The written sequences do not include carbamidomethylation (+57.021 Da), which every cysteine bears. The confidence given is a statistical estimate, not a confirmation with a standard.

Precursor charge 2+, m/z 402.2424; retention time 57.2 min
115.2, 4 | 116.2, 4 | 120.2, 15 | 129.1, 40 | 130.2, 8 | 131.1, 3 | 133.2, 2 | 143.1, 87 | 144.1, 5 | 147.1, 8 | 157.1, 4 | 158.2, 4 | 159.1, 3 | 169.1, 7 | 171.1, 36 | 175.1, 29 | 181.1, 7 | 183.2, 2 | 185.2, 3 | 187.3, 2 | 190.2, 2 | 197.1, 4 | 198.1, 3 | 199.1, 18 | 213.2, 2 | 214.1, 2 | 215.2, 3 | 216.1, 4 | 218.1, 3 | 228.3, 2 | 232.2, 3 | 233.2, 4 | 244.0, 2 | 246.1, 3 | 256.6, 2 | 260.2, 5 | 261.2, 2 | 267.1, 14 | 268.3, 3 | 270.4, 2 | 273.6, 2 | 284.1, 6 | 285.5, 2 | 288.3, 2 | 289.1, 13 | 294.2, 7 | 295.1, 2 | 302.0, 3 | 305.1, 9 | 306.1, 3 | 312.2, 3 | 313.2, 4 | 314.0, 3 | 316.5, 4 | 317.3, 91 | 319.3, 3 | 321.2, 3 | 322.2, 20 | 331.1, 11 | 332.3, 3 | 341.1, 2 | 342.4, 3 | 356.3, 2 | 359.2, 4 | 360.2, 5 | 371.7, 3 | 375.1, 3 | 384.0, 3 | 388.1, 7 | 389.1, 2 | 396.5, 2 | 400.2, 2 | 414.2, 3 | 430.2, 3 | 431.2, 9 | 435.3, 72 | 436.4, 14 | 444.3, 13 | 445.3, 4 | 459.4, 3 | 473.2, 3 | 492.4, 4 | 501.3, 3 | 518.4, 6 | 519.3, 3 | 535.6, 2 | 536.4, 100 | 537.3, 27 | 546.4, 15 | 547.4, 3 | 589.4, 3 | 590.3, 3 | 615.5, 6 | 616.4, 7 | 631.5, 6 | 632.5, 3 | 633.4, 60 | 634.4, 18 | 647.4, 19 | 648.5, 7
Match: GLPTIFR, 65%; or GLPTLFR, 30%
The sequence fits with Ile and with Leu.
Precursor neutral mass: 802.470 Da
Labelled peaks for the first candidate:
120.2: imm(F)
143.1: a2
171.1: b2
175.1: y1
305.1: y2-NH3
317.3: y5++
322.2: y2
435.3: y3
436.4: y3 13C
536.4: y4
537.3: y4 13C
633.4: y5
634.4: y5 13C

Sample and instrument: Organism: Methylorubrum extorquens PA1. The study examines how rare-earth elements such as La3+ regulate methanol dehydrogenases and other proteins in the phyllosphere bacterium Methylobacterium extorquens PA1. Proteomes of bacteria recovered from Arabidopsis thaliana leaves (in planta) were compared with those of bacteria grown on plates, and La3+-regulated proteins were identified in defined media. The sample: strain: PA1; material: bacterial cells. The digestion used trypsin. The instrument was Orbitrap Fusion, and the fragmentation method was HCD. Fragment m/z values are accurate only to about 0.5.